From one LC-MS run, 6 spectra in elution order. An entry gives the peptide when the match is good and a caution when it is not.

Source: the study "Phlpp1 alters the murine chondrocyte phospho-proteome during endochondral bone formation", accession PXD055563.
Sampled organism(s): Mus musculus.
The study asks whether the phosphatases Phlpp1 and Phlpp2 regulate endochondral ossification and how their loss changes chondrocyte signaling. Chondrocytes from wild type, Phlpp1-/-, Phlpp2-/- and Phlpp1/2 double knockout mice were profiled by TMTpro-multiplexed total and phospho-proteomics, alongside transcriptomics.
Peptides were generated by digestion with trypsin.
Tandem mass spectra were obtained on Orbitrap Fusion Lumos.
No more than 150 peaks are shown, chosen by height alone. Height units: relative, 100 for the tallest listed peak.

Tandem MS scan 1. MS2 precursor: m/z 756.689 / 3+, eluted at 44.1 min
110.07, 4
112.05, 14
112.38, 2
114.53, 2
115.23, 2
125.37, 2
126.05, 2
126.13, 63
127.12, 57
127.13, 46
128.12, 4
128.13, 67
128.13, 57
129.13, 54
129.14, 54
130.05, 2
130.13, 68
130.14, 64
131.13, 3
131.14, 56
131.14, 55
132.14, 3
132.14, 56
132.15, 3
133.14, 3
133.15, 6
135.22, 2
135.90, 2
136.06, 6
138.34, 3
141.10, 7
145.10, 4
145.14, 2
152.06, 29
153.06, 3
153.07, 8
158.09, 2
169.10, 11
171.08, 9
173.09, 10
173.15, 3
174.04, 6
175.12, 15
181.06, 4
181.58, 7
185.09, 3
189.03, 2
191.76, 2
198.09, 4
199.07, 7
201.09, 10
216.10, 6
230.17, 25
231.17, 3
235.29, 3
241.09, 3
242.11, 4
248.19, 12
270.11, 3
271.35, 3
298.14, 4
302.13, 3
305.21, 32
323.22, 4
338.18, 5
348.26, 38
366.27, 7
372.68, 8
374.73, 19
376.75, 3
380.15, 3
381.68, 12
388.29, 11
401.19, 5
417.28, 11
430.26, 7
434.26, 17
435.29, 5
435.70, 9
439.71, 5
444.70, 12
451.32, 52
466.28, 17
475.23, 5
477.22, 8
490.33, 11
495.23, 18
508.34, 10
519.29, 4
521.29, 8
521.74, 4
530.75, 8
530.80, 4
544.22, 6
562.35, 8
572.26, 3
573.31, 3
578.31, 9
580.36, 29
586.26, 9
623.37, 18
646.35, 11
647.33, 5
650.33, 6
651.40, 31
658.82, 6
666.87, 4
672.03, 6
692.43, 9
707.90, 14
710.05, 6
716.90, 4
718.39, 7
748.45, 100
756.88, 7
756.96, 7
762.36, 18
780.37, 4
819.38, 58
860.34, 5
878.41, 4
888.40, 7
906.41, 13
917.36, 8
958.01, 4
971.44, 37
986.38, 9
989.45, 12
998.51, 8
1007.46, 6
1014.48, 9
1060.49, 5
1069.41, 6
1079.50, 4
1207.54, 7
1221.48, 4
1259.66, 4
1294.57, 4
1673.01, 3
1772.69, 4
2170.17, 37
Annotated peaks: 451.32 (y1 +K(+304.21)) | 580.36 (y2 +E) | 651.40 (y3 +A) | 748.45 (y4 +P) | 374.73 (y4(2+)) | 434.26 (b1 +(+304.21)-E) | 521.29 (b2 +S) | 578.31 (b3 +G) | 860.34 (b5 +S(+79.97)D) | 917.36 (b6 +G) | 562.35 (y2-H2O) | 573.31 (y8-H2O(2+)) | 647.33 (b4-H3PO4) | 762.36 (b5-H3PO4) | 819.38 (b6-H3PO4) | 906.41 (b7-H3PO4) | 986.38 (b7-H2O) | 1007.46 (b8-H3PO4) | 1207.54 (b10-H3PO4) | 1294.57 (b11-H3PO4) | 298.14 (internal PAE) | 302.13 (internal TAE) | 305.21 (tag ion) | 126.13 (tag reporter) | 127.12 (tag reporter) | 127.13 (tag reporter) | 128.12 (tag reporter) | 128.13 (tag reporter) | 128.13 (tag reporter) | 129.13 (tag reporter) | 129.14 (tag reporter) | 130.13 (tag reporter) | 130.14 (tag reporter) | 131.13 (tag reporter) | 131.14 (tag reporter) | 131.14 (tag reporter) | 132.14 (tag reporter) | 132.14 (tag reporter) | 132.15 (tag reporter) | 133.14 (tag reporter) | 133.15 (tag reporter)
Matches: {"(+304.21)-ESGS(+79.97)DGSTAESQPAEK(+304.21)": "99%"}

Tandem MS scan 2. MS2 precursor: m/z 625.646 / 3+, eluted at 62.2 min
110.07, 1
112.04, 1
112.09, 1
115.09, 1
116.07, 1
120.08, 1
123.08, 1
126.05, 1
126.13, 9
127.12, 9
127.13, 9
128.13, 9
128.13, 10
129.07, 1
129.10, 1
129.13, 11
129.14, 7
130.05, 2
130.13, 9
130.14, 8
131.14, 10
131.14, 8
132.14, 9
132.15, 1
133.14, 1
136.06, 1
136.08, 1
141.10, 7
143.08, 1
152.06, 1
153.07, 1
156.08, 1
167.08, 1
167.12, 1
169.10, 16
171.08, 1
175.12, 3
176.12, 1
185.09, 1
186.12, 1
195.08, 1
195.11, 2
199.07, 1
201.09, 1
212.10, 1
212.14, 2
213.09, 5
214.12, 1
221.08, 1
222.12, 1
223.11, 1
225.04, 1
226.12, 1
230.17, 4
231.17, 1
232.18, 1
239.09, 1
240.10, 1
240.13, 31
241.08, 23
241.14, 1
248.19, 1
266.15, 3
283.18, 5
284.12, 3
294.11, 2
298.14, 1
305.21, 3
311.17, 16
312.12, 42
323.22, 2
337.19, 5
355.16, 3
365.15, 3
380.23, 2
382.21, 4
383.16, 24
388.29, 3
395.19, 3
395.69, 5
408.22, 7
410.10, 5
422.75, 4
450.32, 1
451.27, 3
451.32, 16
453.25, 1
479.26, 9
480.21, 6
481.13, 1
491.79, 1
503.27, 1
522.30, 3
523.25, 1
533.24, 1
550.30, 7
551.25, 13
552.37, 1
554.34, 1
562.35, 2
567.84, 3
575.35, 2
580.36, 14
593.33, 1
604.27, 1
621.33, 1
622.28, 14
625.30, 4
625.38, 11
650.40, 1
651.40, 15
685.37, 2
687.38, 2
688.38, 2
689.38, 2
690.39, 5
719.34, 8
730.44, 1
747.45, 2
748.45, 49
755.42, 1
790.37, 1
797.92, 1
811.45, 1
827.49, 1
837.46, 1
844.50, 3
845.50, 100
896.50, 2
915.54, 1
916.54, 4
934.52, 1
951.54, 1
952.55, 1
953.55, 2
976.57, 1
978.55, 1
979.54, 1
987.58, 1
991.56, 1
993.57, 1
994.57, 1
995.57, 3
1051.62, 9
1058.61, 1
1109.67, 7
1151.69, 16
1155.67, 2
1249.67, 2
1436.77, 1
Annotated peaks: 451.32 (y1 +K(+304.21)) | 580.36 (y2 +E) | 651.40 (y3 +A) | 748.45 (y4 +P) | 845.50 (y5 +P) | 916.54 (y6 +A) | 987.58 (y7 +A) | 1058.61 (y8 +A) | 1155.67 (y9 +P) | 410.10 (b3 +(+42.01)-S(+79.97)EA) | 481.13 (b4 +A) | 562.35 (y2-H2O) | 730.44 (y4-H2O) | 827.49 (y5-H2O) | 689.38 (y12-NH3(2+)) | 241.08 (b2-H3PO4) | 312.12 (b3-H3PO4) | 383.16 (b4-H3PO4) | 480.21 (b5-H3PO4) | 551.25 (b6-H3PO4) | 622.28 (b7-H3PO4) | 719.34 (b8-H3PO4) | 790.37 (b9-H3PO4) | 115.09 (internal AA-CO) | 141.10 (internal AP-CO) | 143.08 (internal AA) | 167.12 (internal PP-CO) | 169.10 (internal AP) | 195.11 (internal PP) | 201.09 (internal EA) | 214.12 (internal AAA) | 240.13 (internal AAP) | 266.15 (internal APP) | 298.14 (internal PAE) | 311.17 (internal AAPA) | 337.19 (internal PAAP) | 395.19 (internal PPAE) | 408.22 (internal PAAPA) | 479.26 (internal PAAPAA) | 305.21 (tag ion) | 126.13 (tag reporter) | 127.12 (tag reporter) | 127.13 (tag reporter) | 128.13 (tag reporter) | 128.13 (tag reporter) | 129.13 (tag reporter) | 129.14 (tag reporter) | 130.13 (tag reporter) | 130.14 (tag reporter) | 131.14 (tag reporter) | 131.14 (tag reporter) | 132.14 (tag reporter) | 132.15 (tag reporter) | 133.14 (tag reporter) | 241.14 (internal AAP+i)
Matches: {"(+42.01)-S(+79.97)EAAPAAPAAAPPAEK(+304.21)": "99%"}

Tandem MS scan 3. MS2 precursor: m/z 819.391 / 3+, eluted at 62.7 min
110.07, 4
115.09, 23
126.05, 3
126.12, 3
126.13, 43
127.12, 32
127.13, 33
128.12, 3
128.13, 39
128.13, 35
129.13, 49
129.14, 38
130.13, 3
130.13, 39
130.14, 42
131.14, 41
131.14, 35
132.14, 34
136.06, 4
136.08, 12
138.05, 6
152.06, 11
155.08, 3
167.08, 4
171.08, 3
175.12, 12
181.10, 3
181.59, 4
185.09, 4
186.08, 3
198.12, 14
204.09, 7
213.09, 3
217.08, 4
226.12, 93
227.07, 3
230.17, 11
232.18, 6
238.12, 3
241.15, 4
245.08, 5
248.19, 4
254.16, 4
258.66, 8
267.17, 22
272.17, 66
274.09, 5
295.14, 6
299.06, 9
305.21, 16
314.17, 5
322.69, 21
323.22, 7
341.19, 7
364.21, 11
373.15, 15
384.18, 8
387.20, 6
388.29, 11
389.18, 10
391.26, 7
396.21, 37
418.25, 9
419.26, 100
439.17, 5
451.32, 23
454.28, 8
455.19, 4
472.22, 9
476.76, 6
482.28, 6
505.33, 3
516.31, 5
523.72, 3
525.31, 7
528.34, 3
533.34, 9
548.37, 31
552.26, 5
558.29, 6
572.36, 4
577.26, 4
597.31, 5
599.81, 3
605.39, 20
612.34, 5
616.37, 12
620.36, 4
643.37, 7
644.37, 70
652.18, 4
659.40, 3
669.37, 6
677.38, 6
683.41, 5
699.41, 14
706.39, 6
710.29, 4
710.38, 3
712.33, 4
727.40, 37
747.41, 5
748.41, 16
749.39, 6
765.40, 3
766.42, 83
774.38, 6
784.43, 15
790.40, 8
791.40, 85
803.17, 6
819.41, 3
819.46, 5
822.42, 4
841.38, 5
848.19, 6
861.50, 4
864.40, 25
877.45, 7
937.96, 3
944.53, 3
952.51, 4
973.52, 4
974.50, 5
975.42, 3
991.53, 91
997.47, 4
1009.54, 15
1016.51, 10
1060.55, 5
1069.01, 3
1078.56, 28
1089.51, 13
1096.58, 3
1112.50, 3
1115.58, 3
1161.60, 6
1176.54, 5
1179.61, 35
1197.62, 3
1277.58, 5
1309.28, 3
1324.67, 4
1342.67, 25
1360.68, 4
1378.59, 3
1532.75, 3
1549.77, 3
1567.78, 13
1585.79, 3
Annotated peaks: 175.12 (y1 +R) | 272.17 (y2 +P) | 439.17 (y3 +S(+79.97)) | 552.26 (y4 +L) | 384.18 (y7(2+) +GSA) | 864.40 (y8 +P) | 1089.51 (y10 +PQ) | 1176.54 (y11 +S) | 1277.58 (y12 +T) | 419.26 (b1 +(+304.21)-N) | 516.31 (b2 +P) | 644.37 (b3 +Q) | 791.40 (b4 +M(+15.99)) | 1016.51 (b6 +PQ) | 254.16 (y2-H2O) | 341.19 (y3-H3PO4) | 454.28 (y4-H3PO4) | 525.31 (y5-H3PO4) | 612.34 (y6-H3PO4) | 669.37 (y7-H3PO4) | 766.42 (y8-H3PO4) | 975.42 (y9-NH3) | 991.53 (y10-H3PO4) | 1078.56 (y11-H3PO4) | 1179.61 (y12-H3PO4) | 1342.67 (y13-H3PO4) | 1567.78 (y15-H3PO4) | 727.40 (b4-CH4SO) | 774.38 (b4-NH3) | 952.51 (b6-CH4SO) | 1115.58 (b7-CH4SO) | 391.26 (a1) | 616.37 (a3) | 155.08 (internal PG) | 167.08 (internal SP-H2O) | 185.09 (internal SP) | 198.12 (internal PQ-CO) | 226.12 (internal PQ) | 373.15 (internal PQM(+15.99)) | 389.18 (internal PQY) | 577.26 (internal PQYTS) | 136.08 (imm Y) | 305.21 (tag ion) | 126.12 (tag reporter) | 126.13 (tag reporter) | 127.12 (tag reporter) | 127.13 (tag reporter) | 128.12 (tag reporter) | 128.13 (tag reporter) | 128.13 (tag reporter) | 129.13 (tag reporter) | 129.14 (tag reporter) | 130.13 (tag reporter) | 130.13 (tag reporter) | 130.14 (tag reporter) | 131.14 (tag reporter) | 131.14 (tag reporter) | 132.14 (tag reporter)
Matches: {"(+304.21)-NPQM(+15.99)PQYTSPQPGSALS(+79.97)PR": "99%"}

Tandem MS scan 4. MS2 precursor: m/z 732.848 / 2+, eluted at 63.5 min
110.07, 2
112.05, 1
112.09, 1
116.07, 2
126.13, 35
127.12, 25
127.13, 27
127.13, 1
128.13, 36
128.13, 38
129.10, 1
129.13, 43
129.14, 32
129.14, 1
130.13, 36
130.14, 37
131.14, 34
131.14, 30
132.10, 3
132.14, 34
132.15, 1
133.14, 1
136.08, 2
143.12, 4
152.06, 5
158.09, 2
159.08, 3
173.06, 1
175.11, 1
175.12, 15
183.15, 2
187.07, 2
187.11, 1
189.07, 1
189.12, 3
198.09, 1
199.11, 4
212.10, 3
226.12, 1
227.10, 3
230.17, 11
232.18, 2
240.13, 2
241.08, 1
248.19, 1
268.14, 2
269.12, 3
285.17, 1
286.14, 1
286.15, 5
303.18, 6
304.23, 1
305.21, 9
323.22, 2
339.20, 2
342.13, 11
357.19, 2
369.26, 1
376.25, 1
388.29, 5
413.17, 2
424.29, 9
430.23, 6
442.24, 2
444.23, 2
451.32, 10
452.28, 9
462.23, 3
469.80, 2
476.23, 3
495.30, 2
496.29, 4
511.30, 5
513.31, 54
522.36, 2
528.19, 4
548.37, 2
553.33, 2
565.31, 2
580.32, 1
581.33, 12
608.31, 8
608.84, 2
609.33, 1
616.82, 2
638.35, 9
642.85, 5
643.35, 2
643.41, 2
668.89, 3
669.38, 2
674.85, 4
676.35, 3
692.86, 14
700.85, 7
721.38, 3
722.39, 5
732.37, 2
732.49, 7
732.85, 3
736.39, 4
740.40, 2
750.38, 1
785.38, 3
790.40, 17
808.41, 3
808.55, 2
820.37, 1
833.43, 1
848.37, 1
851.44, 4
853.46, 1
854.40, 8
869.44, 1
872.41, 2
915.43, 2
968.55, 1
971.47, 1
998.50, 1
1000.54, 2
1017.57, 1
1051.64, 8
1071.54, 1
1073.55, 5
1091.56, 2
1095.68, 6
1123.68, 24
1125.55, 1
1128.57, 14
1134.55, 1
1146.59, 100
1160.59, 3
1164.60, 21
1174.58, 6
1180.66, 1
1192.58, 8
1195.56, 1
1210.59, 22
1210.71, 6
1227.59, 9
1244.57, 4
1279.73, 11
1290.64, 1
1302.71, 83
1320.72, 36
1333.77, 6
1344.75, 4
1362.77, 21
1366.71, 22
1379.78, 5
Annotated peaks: 175.12 (y1 +R) | 303.18 (y2 +Q) | 513.31 (y4 +PL) | 452.28 (b1 +(+304.21)-F) | 581.33 (b2 +E) | 638.35 (b3 +G) | 785.38 (b4 +M(+15.99)) | 158.09 (y1-NH3) | 285.17 (y2-H2O) | 286.15 (y2-NH3) | 495.30 (y4-H2O) | 496.29 (y4-NH3) | 820.37 (y7-CH4SO) | 915.43 (y8-H3PO4) | 721.38 (b4-CH4SO) | 854.40 (b5-H3PO4) | 424.29 (a1) | 553.33 (a2) | 700.85 (precursor-CH4SO(2+)) | 732.85 (precursor(2+)) | 112.09 (imm R-NH3) | 305.21 (tag ion) | 126.13 (tag reporter) | 127.12 (tag reporter) | 127.13 (tag reporter) | 127.13 (tag reporter) | 128.13 (tag reporter) | 128.13 (tag reporter) | 129.13 (tag reporter) | 129.14 (tag reporter) | 129.14 (tag reporter) | 130.13 (tag reporter) | 130.14 (tag reporter) | 131.14 (tag reporter) | 131.14 (tag reporter) | 132.14 (tag reporter) | 132.15 (tag reporter) | 133.14 (tag reporter)
Matches: {"(+304.21)-FEGM(+15.99)S(+79.97)PLQR": "99%"}

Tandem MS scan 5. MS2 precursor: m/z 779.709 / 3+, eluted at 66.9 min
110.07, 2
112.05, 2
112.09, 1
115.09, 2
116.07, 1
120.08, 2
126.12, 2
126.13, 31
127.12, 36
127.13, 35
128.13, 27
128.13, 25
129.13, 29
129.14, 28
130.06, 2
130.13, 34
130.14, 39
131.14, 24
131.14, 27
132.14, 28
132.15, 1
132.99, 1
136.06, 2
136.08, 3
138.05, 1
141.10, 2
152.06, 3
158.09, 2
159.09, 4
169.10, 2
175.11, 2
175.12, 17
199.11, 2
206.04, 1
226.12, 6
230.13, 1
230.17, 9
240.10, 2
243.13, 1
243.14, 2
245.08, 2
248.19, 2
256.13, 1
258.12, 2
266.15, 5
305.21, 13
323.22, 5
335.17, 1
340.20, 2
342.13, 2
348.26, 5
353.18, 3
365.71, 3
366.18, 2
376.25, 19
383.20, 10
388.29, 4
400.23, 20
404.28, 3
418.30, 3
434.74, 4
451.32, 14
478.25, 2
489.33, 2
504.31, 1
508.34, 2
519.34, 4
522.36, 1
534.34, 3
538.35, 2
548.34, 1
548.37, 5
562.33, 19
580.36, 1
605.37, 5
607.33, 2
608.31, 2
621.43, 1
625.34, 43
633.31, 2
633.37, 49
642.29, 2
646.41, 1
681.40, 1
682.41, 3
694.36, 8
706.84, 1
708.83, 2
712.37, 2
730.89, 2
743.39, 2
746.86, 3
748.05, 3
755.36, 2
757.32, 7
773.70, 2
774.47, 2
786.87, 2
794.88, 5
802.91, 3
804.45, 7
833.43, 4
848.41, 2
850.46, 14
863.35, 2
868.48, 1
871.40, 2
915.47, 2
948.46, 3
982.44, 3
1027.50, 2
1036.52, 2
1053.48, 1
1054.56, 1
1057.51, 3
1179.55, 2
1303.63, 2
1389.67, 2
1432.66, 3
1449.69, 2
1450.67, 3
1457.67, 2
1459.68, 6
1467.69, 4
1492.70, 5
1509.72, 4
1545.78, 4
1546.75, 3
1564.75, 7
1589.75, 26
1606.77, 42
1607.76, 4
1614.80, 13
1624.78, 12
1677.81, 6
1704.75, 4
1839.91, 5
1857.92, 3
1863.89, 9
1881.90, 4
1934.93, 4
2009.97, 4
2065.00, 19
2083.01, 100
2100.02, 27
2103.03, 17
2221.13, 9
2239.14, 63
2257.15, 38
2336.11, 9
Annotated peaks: 175.12 (y1 +R) | 400.23 (y3 +PQ) | 625.34 (y5 +PQ) | 1704.75 (y15) | 376.25 (b1 +(+304.21)-A) | 562.33 (b2 +W) | 633.37 (b3 +A) | 1545.78 (b12) | 158.09 (y1-NH3) | 383.20 (y3-NH3) | 608.31 (y5-NH3) | 694.36 (y6-H3PO4) | 850.46 (y7-H3PO4) | 1036.52 (y9-H3PO4) | 706.84 (y13-H3PO4(2+)) | 1509.72 (y14-H3PO4) | 755.36 (y14-H3PO4(2+)) | 1606.77 (y15-H3PO4) | 1677.81 (y16-H3PO4) | 1863.89 (y17-H3PO4) | 1054.56 (b8-H2O) | 1614.80 (b13-H3PO4) | 1839.91 (b15-H3PO4) | 348.26 (a1) | 534.34 (a2) | 605.37 (a3) | 773.70 (precursor-H2O(3+)) | 256.13 (internal PAS) | 266.15 (internal APP) | 353.18 (internal PPAS) | 112.09 (imm R-NH3) | 159.09 (imm W) | 305.21 (tag ion) | 126.12 (tag reporter) | 126.13 (tag reporter) | 127.12 (tag reporter) | 127.13 (tag reporter) | 128.13 (tag reporter) | 128.13 (tag reporter) | 129.13 (tag reporter) | 129.14 (tag reporter) | 130.13 (tag reporter) | 130.14 (tag reporter) | 131.14 (tag reporter) | 131.14 (tag reporter) | 132.14 (tag reporter) | 132.15 (tag reporter) | 1607.76 (y15-H3PO4+i)
Matches: {"(+304.21)-AWAPPASSMADRS(+79.97)PQPQR": "95%"}

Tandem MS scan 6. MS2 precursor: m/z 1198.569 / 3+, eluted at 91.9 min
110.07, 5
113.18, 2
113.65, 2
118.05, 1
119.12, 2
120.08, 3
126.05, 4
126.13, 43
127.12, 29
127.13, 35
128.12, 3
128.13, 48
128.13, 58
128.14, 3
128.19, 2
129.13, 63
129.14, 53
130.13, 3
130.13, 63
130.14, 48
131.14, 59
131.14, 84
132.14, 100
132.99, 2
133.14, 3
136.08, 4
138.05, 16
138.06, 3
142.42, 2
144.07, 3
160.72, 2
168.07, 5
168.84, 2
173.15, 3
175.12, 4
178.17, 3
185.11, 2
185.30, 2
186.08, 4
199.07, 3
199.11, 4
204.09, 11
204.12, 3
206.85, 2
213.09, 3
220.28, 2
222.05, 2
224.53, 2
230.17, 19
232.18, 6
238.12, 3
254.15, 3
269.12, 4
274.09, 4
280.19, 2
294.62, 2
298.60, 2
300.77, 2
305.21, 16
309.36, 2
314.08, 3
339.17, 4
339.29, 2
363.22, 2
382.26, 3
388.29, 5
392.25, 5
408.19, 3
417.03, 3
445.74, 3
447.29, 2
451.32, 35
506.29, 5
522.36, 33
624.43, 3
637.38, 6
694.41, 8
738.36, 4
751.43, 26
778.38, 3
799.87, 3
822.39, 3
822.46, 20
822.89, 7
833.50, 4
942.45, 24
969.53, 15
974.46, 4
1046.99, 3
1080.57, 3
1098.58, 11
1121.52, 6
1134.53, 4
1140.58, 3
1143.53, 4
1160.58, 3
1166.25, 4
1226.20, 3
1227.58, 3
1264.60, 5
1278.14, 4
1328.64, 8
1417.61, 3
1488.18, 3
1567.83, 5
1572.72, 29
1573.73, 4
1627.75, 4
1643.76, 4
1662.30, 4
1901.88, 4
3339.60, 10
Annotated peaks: 451.32 (y1 +K(+304.21)) | 522.36 (y2 +A) | 637.38 (y3 +D) | 694.41 (y4 +G) | 751.43 (y5 +G) | 822.46 (y6 +A) | 969.53 (y7 +F) | 1098.58 (y8 +E) | 1567.83 (y13) | 392.25 (b1 +(+304.21)-S) | 506.29 (b2 +N) | 942.45 (b6) | 1227.58 (b8 +ER) | 1080.57 (y8-H2O) | 1572.72 (b11-H3PO4) | 1643.76 (b12-H3PO4) | 822.39 (b12-H3PO4(2+)) | 199.11 (internal TP) | 120.08 (imm F) | 305.21 (tag ion) | 126.13 (tag reporter) | 127.12 (tag reporter) | 127.13 (tag reporter) | 128.12 (tag reporter) | 128.13 (tag reporter) | 128.13 (tag reporter) | 128.14 (tag reporter) | 129.13 (tag reporter) | 129.14 (tag reporter) | 130.13 (tag reporter) | 130.13 (tag reporter) | 130.14 (tag reporter) | 131.14 (tag reporter) | 131.14 (tag reporter) | 132.14 (tag reporter) | 133.14 (tag reporter) | 1573.73 (b11-H3PO4+i)
Matches: {"(+304.21)-SNSFSDEREFS(+79.97)APSTPTGTLEFAGGDAK(+304.21)": "65%", "(+304.21)-SNSFSDEREFSAPST(+79.97)PTGTLEFAGGDAK(+304.21)": "20%", "(+304.21)-SNSFSDEREFSAPS(+79.97)TPTGTLEFAGGDAK(+304.21)": "10%"}
The fragments leave the site open.